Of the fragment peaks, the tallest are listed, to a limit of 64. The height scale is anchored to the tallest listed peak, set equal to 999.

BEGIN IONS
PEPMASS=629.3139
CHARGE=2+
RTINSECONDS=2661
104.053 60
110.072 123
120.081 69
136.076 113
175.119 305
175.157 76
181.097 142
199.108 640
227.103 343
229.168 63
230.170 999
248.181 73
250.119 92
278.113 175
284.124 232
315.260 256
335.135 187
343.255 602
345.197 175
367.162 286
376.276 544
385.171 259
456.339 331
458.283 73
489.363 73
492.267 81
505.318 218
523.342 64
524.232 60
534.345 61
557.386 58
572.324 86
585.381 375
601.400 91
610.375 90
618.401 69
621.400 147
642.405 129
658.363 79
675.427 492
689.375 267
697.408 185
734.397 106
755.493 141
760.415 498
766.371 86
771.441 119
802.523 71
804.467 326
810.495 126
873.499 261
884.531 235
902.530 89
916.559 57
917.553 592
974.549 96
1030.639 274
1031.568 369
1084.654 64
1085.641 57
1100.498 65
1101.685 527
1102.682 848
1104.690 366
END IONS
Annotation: 175.119 (y1), 524.232 (y4), 766.371 (y6), 492.267 (b2), 734.397 (b4), 104.053 (imm M), 120.081 (imm F), 230.170 (intact tag)
ID: (+229.16)-FDIEMSMR [very likely]
Mods: a TMT 6/10/11-plex tag on the N-terminus | Precursor mass error: +2.9 ppm | Matched intensity: 12% | From protein: Neurolysin, mitochondrial (Nln, P42676) | Organism: Rattus norvegicus | Neutral mass: 1256.613 Da

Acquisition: In terms of species, the sample is from Rattus norvegicus. Protease: trypsin. Spectra from Q Exactive HF, fragmentation method HCD.